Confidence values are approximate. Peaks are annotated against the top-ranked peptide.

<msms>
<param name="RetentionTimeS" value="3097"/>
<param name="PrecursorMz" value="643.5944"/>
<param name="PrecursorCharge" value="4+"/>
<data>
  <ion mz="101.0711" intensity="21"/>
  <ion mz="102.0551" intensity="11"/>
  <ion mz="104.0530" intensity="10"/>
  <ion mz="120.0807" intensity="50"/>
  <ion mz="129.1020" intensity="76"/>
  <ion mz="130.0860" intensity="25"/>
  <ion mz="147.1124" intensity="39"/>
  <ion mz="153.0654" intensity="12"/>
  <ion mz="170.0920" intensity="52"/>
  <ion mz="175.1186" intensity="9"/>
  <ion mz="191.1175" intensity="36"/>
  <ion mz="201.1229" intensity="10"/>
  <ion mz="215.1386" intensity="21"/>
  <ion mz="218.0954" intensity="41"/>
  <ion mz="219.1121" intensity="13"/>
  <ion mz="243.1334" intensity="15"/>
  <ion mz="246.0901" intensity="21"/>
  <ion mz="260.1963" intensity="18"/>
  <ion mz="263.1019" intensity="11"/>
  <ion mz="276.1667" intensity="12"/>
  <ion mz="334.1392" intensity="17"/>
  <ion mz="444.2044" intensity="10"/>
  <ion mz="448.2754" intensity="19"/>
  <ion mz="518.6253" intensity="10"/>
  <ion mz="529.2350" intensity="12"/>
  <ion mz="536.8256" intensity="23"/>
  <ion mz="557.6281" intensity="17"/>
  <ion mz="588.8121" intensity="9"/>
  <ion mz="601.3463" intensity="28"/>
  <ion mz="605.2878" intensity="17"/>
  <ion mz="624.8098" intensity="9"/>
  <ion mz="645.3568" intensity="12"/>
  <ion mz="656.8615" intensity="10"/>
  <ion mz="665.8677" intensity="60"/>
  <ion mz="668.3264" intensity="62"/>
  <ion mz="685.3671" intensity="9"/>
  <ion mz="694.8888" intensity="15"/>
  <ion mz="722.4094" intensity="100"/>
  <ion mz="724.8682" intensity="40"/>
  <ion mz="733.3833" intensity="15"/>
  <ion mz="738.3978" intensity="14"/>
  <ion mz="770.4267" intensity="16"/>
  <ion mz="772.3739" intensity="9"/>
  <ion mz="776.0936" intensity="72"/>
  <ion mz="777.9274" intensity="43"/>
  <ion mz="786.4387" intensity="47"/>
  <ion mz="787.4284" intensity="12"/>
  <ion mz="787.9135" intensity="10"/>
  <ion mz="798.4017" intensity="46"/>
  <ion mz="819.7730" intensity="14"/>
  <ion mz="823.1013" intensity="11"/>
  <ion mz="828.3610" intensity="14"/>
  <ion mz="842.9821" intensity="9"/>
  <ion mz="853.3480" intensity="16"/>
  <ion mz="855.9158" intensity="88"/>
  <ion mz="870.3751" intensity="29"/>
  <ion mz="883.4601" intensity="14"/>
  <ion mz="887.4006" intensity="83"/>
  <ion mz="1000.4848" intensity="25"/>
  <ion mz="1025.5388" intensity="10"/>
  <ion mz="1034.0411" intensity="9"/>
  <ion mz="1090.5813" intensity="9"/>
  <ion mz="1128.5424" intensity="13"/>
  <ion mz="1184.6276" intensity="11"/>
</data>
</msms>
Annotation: 147.1124: y1; 260.1963: y2; 448.2754: y4; 536.8256: y9^2+; 601.3463: y10^2+; 665.8677: y11^2+; 722.4094: y12^2+; 786.4387: y13^2+; 842.9821: y14^2+; 738.3978: y18^3+; 776.0936: y19^3+; 819.7730: y20^3+; 246.0901: b2; 772.3739: b6; 887.4006: b7; 444.2044: b7^2+; 1000.4848: b8; 1128.5424: b9; 129.1020: y1-H2O; 130.0860: y1-NH3; 656.8615: y11-H2O^2+; 777.9274: y13-NH3^2+; 870.3751: b7-NH3; 218.0954: a2; 215.1386: int TL; 243.1334: int LE; 529.2350: int REQD; 101.0711: Imm-Q; 102.0551: Imm-E; 104.0530: Imm-M
Interpretation: NMIREQDLQLEELRQQVSTLK
Probability correct: 99%
Mods: none; Molecular formula: C108H187N33O37S; Monoisotopic mass: 2570.3486 Da; Bonds covered: 13 of 20; Species: Homo sapiens; Precursor neutral mass: 2570.348 Da

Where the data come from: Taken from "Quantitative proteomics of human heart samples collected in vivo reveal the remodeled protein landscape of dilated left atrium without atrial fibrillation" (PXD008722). Sample organism: Homo sapiens. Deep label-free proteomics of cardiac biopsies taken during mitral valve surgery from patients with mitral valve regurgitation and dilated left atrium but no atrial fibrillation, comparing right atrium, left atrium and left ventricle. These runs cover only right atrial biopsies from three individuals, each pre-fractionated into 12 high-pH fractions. Recorded for this sample: material: right atrium biopsy; clinical group: mitral valve regurgitation; fraction: 12. The protein sample was treated with trypsin for digestion. Fragmentation by HCD; spectra measured on Q Exactive.